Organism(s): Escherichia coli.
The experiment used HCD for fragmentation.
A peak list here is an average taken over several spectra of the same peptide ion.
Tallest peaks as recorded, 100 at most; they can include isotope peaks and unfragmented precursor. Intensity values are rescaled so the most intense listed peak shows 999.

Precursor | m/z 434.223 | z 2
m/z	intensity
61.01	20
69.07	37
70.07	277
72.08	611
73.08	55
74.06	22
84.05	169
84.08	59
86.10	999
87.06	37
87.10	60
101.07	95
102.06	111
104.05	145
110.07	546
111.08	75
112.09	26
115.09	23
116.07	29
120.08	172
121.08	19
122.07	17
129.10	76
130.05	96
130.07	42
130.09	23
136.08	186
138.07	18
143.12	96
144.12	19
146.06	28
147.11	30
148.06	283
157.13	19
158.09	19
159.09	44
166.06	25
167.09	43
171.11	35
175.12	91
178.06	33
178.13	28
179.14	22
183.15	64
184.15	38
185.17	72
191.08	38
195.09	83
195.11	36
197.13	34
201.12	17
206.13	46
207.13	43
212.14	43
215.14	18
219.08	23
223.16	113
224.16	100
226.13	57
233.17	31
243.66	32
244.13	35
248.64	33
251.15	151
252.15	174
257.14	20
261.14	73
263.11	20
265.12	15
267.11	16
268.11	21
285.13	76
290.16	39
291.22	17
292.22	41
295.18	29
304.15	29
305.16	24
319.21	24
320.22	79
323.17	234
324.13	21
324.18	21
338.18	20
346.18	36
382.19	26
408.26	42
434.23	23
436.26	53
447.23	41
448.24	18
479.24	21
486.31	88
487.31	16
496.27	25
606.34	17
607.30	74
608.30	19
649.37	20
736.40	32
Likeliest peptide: MSYPTLR
Estimated probability: 0.98
Chemical formula: C38H62N10O11S | Theoretical neutral mass: 866.4320 Da | Matched intensity: 28% | Bond coverage: 4 of 6 | Order not fixed by the main ion series: P4-L6
Annotation: 70.07 = imm P, 74.06 = imm T, 86.10 = imm L/I, 87.10 = imm L/I isotope, 104.05 = imm M, 112.09 = imm R-NH3, 136.08 = imm Y, 158.09 = y1-NH3, 175.12 = y1, 191.08 = a2, 219.08 = b2, 243.66 = y4^2, 434.23 = parent^2, 486.31 = y4, 487.31 = y4 isotope, 649.37 = y5, 736.40 = y6